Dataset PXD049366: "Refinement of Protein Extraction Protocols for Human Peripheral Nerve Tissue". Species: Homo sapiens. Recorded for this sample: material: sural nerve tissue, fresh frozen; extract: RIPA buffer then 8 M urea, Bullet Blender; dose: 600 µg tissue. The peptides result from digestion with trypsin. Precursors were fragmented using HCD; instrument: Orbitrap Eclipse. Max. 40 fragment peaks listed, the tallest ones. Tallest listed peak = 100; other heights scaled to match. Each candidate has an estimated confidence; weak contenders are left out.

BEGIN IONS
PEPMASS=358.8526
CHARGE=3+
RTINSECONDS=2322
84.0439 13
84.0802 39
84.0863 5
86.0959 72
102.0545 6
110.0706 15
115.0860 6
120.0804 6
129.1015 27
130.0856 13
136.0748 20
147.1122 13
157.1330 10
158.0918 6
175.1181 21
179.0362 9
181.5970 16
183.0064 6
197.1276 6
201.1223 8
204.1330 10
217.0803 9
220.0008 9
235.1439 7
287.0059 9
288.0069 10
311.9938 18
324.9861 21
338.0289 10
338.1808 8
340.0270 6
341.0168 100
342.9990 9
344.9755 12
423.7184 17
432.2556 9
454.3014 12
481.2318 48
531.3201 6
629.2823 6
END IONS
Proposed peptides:
* LDAEDVIGSR	95%
Molecular formula: C44H75N13O18 | Explained intensity: 31% | Protein match: Proliferation marker protein Ki-67 (MKI67, P46013) | Protein positions: 2893-2902 | Residues whose order the peaks leave open: A3-D5, I7-S9
Ions assigned: 175.1181 y_1 | 432.2556 y_4 | 531.3201 y_5 | 423.7184 y_8²⁺ | 481.2318 y_9²⁺ | 158.0918 y_1-NH3 | 201.1223 a_2 | 84.0439 imm(E-H2O) | 86.0959 imm(L/I) | 102.0545 imm(E)